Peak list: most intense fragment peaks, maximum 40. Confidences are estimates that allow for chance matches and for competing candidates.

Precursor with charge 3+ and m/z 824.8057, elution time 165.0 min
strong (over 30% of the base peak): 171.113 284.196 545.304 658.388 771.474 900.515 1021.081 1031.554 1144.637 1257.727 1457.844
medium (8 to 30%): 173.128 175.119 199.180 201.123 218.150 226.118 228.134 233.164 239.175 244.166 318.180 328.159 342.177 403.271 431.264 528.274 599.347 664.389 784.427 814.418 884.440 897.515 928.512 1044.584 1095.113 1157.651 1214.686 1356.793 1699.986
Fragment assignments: 218.150 y2 +AK, 658.388 y6, 771.474 y7 +L, 900.515 y8 +E, 1031.554 y9 +M, 1144.637 y10 +I, 1257.727 y11 +L, 1356.793 y12 +V, 1457.844 y13 +T, 1095.113 y21++, 171.113 b2 +IG, 284.196 b3 +L, 431.264 b4 +F, 545.304 b6 +GG, 201.123 y2-NH3, 528.274 y5-NH3, 403.271 a4, 228.134 int. IN, 318.180 int. GLF, 328.159 int. NNV, 342.177 int. INN
Ranking:
1) IGLFGGAGVGK[Carboxymethyl]TVLIMELINNVAK - 65%
Precursor neutral mass: 2471.395 Da

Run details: The sample was taken from Mus musculus. Sample details: genotype: wild type. The peptides result from digestion with trypsin. These are HCD spectra acquired on Q Exactive Plus.